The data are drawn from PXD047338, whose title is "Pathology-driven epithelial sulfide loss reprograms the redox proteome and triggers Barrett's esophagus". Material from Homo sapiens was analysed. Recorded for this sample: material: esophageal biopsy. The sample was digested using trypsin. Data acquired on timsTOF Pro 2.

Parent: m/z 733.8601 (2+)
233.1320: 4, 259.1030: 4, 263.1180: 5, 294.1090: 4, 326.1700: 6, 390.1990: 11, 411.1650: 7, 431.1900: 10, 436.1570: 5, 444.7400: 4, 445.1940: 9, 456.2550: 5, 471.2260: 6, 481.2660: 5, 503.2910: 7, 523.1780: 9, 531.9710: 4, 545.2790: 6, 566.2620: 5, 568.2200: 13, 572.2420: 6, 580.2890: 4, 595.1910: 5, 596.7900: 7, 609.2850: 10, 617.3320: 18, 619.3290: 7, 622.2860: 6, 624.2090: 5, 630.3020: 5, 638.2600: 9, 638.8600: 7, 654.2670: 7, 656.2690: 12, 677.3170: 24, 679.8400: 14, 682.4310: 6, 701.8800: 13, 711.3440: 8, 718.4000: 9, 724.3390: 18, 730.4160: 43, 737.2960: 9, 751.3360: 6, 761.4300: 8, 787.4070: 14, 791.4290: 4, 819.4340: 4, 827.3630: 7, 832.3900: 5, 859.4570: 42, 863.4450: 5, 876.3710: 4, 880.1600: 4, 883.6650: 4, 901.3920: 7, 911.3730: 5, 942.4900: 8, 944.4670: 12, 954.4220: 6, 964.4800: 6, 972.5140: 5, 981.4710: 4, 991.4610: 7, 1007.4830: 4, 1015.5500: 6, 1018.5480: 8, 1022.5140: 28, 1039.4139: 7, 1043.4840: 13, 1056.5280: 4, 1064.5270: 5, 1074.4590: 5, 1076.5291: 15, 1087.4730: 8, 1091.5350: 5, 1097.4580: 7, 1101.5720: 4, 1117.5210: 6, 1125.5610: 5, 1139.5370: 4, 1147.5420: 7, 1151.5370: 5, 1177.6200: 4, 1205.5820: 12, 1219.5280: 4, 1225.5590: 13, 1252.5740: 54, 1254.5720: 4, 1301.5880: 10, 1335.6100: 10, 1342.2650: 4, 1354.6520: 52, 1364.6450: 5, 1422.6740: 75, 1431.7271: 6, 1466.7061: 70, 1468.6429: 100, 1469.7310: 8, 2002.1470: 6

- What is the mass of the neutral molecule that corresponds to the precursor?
  Neutral mass = 2 × (m/z − 1.00728) = 1465.706 Da.

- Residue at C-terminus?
  R, that is, arginine.

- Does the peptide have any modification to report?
  Yes, it bears deamidation on N3.

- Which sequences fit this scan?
  LTN[Deamidated]DYELNITNR (0.98)

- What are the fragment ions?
  445.1940,b4
503.2910,y4
617.3320,y5
677.3170,y11^2
730.4160,y6
737.2960,b6
859.4570,y7
1022.5140,y8
1252.5740,y10
1335.6100,y11-H2O
1466.7061,prec

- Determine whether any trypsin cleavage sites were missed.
  No, none.

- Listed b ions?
  b4 and b6.

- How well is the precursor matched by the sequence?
  Theoretical m/z = 733.8597, thus error = +0.5 ppm.

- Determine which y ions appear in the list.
  y4, y5, y6, y7, y8, y10 and y11.